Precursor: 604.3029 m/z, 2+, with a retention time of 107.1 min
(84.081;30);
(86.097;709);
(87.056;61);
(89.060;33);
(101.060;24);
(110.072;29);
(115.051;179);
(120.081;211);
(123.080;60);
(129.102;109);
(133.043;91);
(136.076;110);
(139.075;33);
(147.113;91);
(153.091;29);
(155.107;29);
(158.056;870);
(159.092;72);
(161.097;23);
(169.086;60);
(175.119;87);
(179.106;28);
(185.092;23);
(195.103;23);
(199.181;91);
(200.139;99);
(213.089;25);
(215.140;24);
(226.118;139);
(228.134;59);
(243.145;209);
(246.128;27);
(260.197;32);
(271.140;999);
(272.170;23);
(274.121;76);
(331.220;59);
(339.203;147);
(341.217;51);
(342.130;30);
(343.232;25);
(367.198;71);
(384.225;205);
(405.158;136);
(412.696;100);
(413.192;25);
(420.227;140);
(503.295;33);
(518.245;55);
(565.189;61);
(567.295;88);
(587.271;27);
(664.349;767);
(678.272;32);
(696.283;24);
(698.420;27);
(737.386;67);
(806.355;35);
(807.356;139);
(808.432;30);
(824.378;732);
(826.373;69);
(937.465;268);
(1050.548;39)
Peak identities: 271.140 = b2 | 158.056 = b1 | 664.349 = y5 | 824.378 = y6 | 86.097 = imm. L/I | 937.465 = y7 | 120.081 = imm. F | 243.145 = a2 | 384.225 = b3 | 420.227 = y3 | 807.356 = y6-NH3 | 405.158 = int. C(cam)PF | 129.102 = y1-H2O | 412.696 = y6^2+ | 147.113 = y1 | 133.043 = imm. C(cam) | 567.295 = y4 | 274.121 = int. LC(cam) | 367.198 = b3-NH3 | 87.056 = imm. N | 565.189 = int. C(cam)PFC(cam) | 518.245 = int. LC(cam)PF | 1050.548 = y8 | 260.197 = y2 | 84.081 = imm. K-NH3 | 246.128 = int. LC(cam)-CO
Top candidate: (carb)-NLLC(cam)PFC(cam)LK
Confidence in the match: very strong
Mods: carbamylation on the N-terminus, carbamidomethylation on C4 and carbamidomethylation on C7 | Molecular formula: C53H86N14O14S2 | Monoisotopic mass: 1206.5889 Da | Matched intensity: 76% | Measured neutral mass: 1206.591 Da

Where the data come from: Organism(s): Homo sapiens. Sample details: strain: U2OS; treatment: hydroxyurea; time: 24 h; extract: His10-SUMO-2 conjugate purification (denaturing). The proteins had been digested by trypsin. Fragmentation type: HCD.